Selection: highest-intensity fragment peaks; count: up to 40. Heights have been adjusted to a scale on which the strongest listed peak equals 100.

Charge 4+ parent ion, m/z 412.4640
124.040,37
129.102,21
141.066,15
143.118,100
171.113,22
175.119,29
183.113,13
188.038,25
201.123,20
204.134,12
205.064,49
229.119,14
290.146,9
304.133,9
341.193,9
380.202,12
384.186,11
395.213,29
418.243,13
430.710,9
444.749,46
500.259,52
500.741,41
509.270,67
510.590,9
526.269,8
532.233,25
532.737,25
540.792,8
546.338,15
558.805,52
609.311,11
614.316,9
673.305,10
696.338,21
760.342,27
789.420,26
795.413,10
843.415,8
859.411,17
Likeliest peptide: none found
Observed mass: 1645.827 Da

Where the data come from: The peptides come from proteins digested with trypsin. The peptide ions were fragmented by HCD; the mass spectrometer was Q Exactive HF.